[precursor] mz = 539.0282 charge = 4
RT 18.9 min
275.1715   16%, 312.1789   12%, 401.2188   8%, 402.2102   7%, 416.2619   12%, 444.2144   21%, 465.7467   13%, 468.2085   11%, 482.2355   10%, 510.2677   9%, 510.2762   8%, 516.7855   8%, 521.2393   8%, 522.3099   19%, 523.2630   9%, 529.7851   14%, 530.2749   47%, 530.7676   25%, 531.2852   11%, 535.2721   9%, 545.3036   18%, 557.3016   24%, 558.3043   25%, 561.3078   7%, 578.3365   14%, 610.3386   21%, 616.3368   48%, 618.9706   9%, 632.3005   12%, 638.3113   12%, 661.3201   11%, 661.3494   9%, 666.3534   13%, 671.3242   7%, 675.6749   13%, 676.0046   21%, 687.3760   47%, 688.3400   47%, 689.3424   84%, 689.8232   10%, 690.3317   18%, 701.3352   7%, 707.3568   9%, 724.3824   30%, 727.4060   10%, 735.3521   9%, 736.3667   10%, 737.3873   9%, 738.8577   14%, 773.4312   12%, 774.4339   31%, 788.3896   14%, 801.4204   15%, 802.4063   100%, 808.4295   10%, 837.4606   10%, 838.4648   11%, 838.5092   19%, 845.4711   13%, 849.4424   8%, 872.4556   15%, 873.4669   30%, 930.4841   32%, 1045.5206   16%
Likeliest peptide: KLGAAHVVNSMDKDAAEQIR, 90%
PTMs: none
Mass error: -10.3 ppm
Bonds covered: 12 of 19
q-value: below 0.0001
Order not fixed by the main ion series: L2-G3, A4-H6, V8-N9, S10-M11, Q18-R20
Identified fragments: {"y7": 802.4063, "y5": 616.3368, "y6": 687.3760, "y8": 930.4841, "y19(3+) isotope": 676.0046, "y4": 545.3036, "y9": 1045.5206, "y14(2+)": 788.3896, "b6": 578.3365, "y13(2+)": 738.8577, "y19(3+)": 675.6749, "y8(2+)": 465.7467, "y3": 416.2619, "y11(2+)": 632.3005, "y9(2+)": 523.2630, "y17(3+)": 618.9706, "b6-NH3": 561.3078}
Another precursor seems to contribute: RATDLMLAGK (2+), giving y3 275.1715, b4 444.2144, b5 557.3016, b6 688.3400, b7 801.4204, b8 872.4556

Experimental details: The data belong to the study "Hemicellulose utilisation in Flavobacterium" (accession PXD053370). In terms of species, the sample is from Flavobacterium sp. F52. Conditions of this sample: strain: DSM2064 (UW101); material: whole cells; medium: minimal A medium with glucose. The proteins were cleaved with trypsin. What were the spectra measured on? Orbitrap Fusion.